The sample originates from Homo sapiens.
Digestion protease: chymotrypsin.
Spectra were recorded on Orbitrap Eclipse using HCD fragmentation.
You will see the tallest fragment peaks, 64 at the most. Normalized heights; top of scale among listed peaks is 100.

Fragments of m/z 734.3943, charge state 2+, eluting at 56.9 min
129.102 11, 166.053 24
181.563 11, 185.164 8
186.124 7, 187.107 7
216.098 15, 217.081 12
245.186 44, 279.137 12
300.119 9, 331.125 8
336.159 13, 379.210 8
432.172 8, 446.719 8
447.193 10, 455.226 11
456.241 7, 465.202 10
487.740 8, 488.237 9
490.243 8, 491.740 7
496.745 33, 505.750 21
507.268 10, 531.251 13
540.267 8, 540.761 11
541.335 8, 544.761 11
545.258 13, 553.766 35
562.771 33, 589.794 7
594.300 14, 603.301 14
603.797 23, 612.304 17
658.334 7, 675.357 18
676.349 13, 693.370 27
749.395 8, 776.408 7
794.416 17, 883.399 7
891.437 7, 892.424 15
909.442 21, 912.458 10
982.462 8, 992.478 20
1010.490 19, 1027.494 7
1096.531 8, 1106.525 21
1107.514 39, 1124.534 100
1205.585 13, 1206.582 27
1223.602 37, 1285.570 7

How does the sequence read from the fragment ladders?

The precursor at m/z 734.3943 with charge 2+ has a neutral mass of 1466.774 Da.

Reading the b ions from the N-terminus, with a proton (1.007) as the start:
b? 379.210: +378.203 = a gap, not read here
b? 507.268: +128.058 = Q
b? 594.300: +87.032 = S
b? 693.370: +99.070 = V
b? 794.416: +101.046 = T
b? 909.442: +115.026 = D
b? 1010.490: +101.048 = T
b? 1124.534: +114.044 = N
b? 1223.602: +99.068 = V
The whole peptide (MH+ - H2O) lies 226.17 above the last b ion, matching tentatively L/I + L/I

These steps get as far as {378.203}QSVTDTNV{226.17}, leaving the gaps open.

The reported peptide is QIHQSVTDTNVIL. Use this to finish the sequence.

378.203: QIH, 378.202 by calculation
226.17: IL, 226.168 by calculation
Its calculated mass is 1466.773 Da, and the precursor gives 1466.774.

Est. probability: 99%
Fragment annotation: 245.186 [y2]; 379.210 [b3]; 507.268 [b4]; 594.300 [b5]; 693.370 [b6]; 794.416 [b7]; 909.442 [b8]; 455.226 [b8^2+]; 1010.490 [b9]; 505.750 [b9^2+]; 1124.534 [b10]; 562.771 [b10^2+]; 1223.602 [b11]; 612.304 [b11^2+]; 541.335 [y5-H2O]; 490.243 [b4-NH3]; 675.357 [b6-H2O]; 676.349 [b6-NH3]; 776.408 [b7-H2O]; 891.437 [b8-H2O]; 892.424 [b8-NH3]; 992.478 [b9-H2O]; 496.745 [b9-H2O^2+]; 1106.525 [b10-H2O]; 1107.514 [b10-NH3]; 553.766 [b10-H2O^2+]; 1205.585 [b11-H2O]; 1206.582 [b11-NH3]; 603.301 [b11-H2O^2+]; 603.797 [b11-NH3^2+]; 187.107 [internal SV]; 216.098 [internal QS]; 217.081 [internal TD]; 331.125 [internal DTN]; 432.172 [internal TDTN]